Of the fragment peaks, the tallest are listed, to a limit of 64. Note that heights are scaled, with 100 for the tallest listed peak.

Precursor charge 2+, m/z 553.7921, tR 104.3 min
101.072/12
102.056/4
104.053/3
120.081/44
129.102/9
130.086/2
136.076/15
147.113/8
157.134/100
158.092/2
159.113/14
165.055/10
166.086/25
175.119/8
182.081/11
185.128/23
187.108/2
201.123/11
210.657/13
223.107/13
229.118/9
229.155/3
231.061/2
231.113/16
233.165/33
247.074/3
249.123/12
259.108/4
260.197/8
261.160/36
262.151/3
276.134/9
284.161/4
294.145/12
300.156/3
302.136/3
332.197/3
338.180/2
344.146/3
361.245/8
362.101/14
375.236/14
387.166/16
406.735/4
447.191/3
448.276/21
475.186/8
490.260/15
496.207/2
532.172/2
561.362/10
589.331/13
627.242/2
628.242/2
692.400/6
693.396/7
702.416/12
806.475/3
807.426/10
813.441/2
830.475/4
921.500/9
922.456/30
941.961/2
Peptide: ALDDMISTLK, 99%
Calculated mass: 1105.5689 Da; Cleavages seen: 8 of 9; Protein: T-complex protein 1 subunit gamma (CCT3, P49368); Residues: 129-138; Taxon: Homo sapiens; Measured neutral mass: 1105.570 Da; Order taken from the database: A1-L2
Peak labels:
y1: 147.113
y2: 260.197
y3: 361.245
y4: 448.276
y5: 561.362
y6: 692.400
y7: 807.426
y8: 922.456
b2: 185.128
b3: 300.156
y1-H2O: 129.102
y1-NH3: 130.086
a2: 157.134
int LDD: 344.146
int DDM: 362.101
int DMIS: 447.191
int LDDM: 475.186
M immonium: 104.053

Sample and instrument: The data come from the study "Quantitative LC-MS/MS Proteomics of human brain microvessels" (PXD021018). The sample comes from Homo sapiens. Sample details: material: brain microvessels; extract: tryptic peptides (FASP). Protein digestion was performed with trypsin. Fragmentation by HCD; spectra measured on Q Exactive HF.